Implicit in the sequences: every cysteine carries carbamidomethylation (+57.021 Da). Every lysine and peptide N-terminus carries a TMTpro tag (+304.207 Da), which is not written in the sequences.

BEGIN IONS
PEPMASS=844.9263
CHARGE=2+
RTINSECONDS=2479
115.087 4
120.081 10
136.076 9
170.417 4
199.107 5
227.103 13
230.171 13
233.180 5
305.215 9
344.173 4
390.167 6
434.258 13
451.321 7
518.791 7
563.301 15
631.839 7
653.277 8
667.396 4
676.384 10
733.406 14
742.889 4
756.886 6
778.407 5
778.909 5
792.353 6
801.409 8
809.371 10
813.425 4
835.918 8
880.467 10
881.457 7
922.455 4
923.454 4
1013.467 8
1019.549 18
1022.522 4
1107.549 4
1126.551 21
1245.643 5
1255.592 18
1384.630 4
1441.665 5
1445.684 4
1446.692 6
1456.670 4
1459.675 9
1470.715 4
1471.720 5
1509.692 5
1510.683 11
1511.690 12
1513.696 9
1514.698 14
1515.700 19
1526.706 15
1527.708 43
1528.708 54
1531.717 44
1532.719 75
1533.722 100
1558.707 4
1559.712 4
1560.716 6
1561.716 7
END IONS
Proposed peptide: EELGFRPEYSAS, 0.99
Modified residues: only the fixed ones
Monoisotopic mass: 1687.8378 Da
Precursor error: +0.1 ppm
Cleavages seen: 8 of 11
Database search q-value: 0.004
From protein: Poly [ADP-ribose] polymerase 1 (PARP1, P09874)
Species: Homo sapiens
Measured neutral mass: 1687.838 Da
Order taken from the database: P7-E8, Y9-S10, A11-S12
Interpreted peaks:
- imm. F, 120.081
- imm. Y, 136.076
- cleaved tag, 305.215
- internal-PEY, 390.167
- b(1), 434.258
- b(6)^2, 518.791
- b(2), 563.301
- b(8)^2, 631.839
- y(6), 653.277
- b(3), 676.384
- b(4), 733.406
- b(10)^2, 756.886
- y(7)-NH3, 792.353
- y(7), 809.371
- prec-H2O^2, 835.918
- b(5), 880.467
- y(9), 1013.467
- b(6)-NH3, 1019.549
- y(10), 1126.551
- b(8)-NH3, 1245.643
- y(11), 1255.592

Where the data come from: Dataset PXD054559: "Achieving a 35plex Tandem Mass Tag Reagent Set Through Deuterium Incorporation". The origin of the sample is Homo sapiens. Sample details: material: cells. The enzyme used for digestion was trypsin. Precursor fragmentation: HCD.